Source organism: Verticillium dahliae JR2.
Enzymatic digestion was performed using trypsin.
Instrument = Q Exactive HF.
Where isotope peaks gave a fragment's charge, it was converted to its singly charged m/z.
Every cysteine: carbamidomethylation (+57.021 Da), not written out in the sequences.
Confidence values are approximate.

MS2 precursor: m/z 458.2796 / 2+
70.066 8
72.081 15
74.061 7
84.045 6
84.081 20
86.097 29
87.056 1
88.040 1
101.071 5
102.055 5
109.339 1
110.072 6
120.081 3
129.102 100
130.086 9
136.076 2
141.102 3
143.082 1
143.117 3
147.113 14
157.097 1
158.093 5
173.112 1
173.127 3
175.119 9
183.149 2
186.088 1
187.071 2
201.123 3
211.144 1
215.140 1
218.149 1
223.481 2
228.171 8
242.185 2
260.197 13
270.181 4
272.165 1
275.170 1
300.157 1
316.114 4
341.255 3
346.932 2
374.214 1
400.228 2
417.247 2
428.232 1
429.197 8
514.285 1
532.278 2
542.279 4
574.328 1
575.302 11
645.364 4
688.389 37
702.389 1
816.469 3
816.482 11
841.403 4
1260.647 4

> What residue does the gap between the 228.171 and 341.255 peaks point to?
With a residue mass of 113.084, leucine or isoleucine (L/I) matches the gap of 113.084.

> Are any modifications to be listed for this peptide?
No modifications to list.

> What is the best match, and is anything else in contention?
VKLGEEIK
Certainty: 0.99

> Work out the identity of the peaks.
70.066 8 unassigned
72.081 15 imm. V
74.061 7 unassigned
84.045 6 imm. E-H2O
84.081 20 imm. K-NH3
86.097 29 imm. L/I
87.056 1 unassigned
88.040 1 unassigned
101.071 5 unassigned
102.055 5 imm. E
109.339 1 unassigned
110.072 6 unassigned
120.081 3 unassigned
129.102 100 y_1-H2O+
130.086 9 y_1-NH3+
136.076 2 unassigned
141.102 3 unassigned
143.082 1 unassigned
143.117 3 unassigned
147.113 14 y_1+
157.097 1 unassigned
158.093 5 unassigned
173.112 1 unassigned
173.127 3 unassigned
175.119 9 unassigned
183.149 2 unassigned
186.088 1 unassigned
187.071 2 unassigned
201.123 3 unassigned
211.144 1 b_2-NH3+
215.140 1 unassigned
218.149 1 unassigned
223.481 2 unassigned
228.171 8 b_2+
242.185 2 y_2-H2O+
260.197 13 y_2+
270.181 4 unassigned
272.165 1 unassigned
275.170 1 unassigned
300.157 1 internal LGE
316.114 4 internal GEE
341.255 3 b_3+
346.932 2 unassigned
374.214 1 unassigned
400.228 2 y_7-NH3++
417.247 2 unassigned
428.232 1 unassigned
429.197 8 internal LGEE
514.285 1 unassigned
532.278 2 unassigned
542.279 4 unassigned
574.328 1 unassigned
575.302 11 y_5+
645.364 4 unassigned
688.389 37 y_6+
702.389 1 unassigned
816.469 3 unassigned
816.482 11 y_7+
841.403 4 unassigned
1260.647 4 unassigned

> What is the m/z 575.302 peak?
m/z 575.302 = y_5+; the last 5 residues (GEEIK), charge 1+.

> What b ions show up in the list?
b2 and b3.